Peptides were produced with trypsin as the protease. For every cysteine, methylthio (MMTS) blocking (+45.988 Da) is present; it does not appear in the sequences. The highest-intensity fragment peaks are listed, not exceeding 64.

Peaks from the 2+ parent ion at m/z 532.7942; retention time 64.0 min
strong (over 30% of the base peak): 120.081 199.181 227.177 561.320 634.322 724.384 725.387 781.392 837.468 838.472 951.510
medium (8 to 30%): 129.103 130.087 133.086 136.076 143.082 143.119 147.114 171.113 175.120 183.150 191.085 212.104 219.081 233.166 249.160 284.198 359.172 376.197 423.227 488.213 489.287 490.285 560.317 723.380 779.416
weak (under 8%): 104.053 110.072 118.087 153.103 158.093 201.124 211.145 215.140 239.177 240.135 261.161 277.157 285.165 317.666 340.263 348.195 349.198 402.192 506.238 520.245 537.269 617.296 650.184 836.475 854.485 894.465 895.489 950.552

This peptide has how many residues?
Residue count: 9.

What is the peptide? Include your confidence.
LGLFPNFEK (0.99)

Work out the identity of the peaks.
634.32,y(5)
120.08,immonium F
781.39,y(6)
171.11,b(2)
284.20,b(3)
359.17,internal FPN
147.11,y(1)
488.21,internal PNFE
423.23,y(3)
143.12,a(2)
129.10,y(1)-H2O
130.09,y(1)-NH3
537.27,y(4)
617.30,y(5)-NH3
317.67,y(5)^2
520.25,y(4)-NH3
153.10,b(2)-H2O

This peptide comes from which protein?
Heme-binding protein HMX1 (HMX1, P32339), residues 177 to 185.